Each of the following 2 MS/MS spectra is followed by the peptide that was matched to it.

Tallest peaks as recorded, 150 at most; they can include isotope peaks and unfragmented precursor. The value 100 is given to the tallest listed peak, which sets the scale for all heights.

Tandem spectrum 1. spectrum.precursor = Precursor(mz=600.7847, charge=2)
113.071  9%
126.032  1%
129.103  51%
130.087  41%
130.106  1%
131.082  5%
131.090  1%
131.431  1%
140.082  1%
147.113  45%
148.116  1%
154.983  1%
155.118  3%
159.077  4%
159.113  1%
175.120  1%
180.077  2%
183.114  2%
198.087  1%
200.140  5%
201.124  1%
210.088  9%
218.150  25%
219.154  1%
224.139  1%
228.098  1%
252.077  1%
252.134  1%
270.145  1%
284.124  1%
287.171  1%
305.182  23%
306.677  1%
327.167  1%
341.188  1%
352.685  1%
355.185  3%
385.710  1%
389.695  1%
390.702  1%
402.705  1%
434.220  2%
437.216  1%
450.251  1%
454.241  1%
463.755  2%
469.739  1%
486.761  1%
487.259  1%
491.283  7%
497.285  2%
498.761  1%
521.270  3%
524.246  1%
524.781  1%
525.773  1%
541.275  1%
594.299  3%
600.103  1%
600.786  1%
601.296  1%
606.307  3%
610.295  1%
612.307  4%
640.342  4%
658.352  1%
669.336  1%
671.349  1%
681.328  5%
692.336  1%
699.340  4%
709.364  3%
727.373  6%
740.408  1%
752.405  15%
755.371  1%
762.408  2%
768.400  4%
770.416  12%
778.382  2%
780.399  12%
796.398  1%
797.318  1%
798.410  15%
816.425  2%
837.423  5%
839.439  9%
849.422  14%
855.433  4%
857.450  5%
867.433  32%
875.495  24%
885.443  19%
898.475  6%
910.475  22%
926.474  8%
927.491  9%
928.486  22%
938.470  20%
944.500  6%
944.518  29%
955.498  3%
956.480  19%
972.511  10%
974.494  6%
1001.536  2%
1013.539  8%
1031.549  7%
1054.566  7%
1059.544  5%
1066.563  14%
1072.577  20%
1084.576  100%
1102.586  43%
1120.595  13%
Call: ASS(ph)LRDSVSAK, probability 95%
Modifications: phosphorylation on S3
Intensity explained: 40%
Taxon: Exaiptasia diaphana
Annotation: y1 (147.113); y2 (218.150); y3 (305.182); y5 (491.283); y6 (606.307); y7 (762.408); y8 (875.495); b2 (159.077); b7 (797.318); y1-H2O (129.103); y1-NH3 (130.087); y2-H2O (200.140); y2-NH3 (201.124); y3-H2O (287.171); y9-H3PO4 (944.518); y10-H3PO4 (1031.549); b3-H3PO4 (228.098); b5-H3PO4 (497.285); b6-H3PO4 (612.307); b7-H3PO4 (699.340); b8-H3PO4 (798.410); b9-H3PO4 (885.443); b10-H3PO4 (956.480); a2 (131.082); parent^2 (600.786); y1-H2O 13C (130.106); y1-NH3 13C (131.090); y1 13C (148.116); y2 13C (219.154); parent^2 13C (601.296)

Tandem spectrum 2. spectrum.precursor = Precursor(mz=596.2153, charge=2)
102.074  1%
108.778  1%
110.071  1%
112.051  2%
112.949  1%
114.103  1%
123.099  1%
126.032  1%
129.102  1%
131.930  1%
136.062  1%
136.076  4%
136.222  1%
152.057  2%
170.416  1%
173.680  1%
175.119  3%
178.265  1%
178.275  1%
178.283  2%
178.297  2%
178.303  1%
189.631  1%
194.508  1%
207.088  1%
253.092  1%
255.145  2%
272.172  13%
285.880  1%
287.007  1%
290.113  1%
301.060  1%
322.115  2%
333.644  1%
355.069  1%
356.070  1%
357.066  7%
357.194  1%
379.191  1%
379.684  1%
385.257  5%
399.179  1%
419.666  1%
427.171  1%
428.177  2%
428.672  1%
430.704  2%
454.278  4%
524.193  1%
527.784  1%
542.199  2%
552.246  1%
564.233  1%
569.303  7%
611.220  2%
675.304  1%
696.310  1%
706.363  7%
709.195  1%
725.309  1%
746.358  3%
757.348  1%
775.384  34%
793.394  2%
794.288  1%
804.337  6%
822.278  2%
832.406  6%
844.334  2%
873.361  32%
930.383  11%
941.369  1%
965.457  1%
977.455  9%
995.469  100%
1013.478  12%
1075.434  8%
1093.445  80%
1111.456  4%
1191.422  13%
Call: YGS(ph)HDS(ph)LPR, probability 99%
Modifications: phosphorylation on S3 and phosphorylation on S6
Intensity explained: 27%
Taxon: Exaiptasia diaphana
Annotation: y1 (175.119); y2 (272.172); y3 (385.257); y6 (804.337); y2-NH3 (255.145); y4-H3PO4 (454.278); y5-H3PO4 (569.303); y6-H3PO4 (706.363); y7-H3PO4 (873.361); y8-H3PO4 (930.383); b3-H3PO4 (290.113); b4-H3PO4 (427.171); b5-H3PO4 (542.199); b6-H3PO4 (709.195); b7-H3PO4 (822.278); parent (1191.422); H immonium (110.071); Y immonium (136.076)

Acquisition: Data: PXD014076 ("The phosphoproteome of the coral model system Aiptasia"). The sample under study is from Exaiptasia diaphana. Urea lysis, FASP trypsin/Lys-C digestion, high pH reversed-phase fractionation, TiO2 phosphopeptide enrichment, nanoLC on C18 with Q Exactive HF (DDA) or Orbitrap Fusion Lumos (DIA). Conditions of this sample: material: whole anemones; extract: TiO2 phosphopeptide enrichment after high pH fractionation. Protein cleavage by trypsin. The software merged each recognised isotope cluster into one peak at charge 1.